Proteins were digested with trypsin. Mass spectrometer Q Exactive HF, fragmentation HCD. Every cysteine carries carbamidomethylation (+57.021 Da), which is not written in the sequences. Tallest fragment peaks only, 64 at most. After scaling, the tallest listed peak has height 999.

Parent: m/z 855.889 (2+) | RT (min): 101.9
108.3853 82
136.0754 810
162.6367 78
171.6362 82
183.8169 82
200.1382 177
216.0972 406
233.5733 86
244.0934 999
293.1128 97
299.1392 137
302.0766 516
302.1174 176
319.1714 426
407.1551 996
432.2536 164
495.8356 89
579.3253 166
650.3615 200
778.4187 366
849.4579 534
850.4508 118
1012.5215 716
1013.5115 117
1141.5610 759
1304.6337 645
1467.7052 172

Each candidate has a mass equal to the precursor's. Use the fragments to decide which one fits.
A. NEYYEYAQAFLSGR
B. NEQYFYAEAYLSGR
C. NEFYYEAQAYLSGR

A, i.e. NEYYEYAQAFLSGR. b and y ions matched to peaks: 12 for A, 4 for B and 4 for C.

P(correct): 99%
What each peak is: imm. Y (136.0754); a2 (216.0972); b2 (244.0934); int(EY) (293.1128); y3 (319.1714); b3 (407.1551); y4 (432.2536); y5 (579.3253); y6 (650.3615); y7 (778.4187); y8 (849.4579); y9 (1012.5215); y10 (1141.5610); y11 (1304.6337); y12 (1467.7052)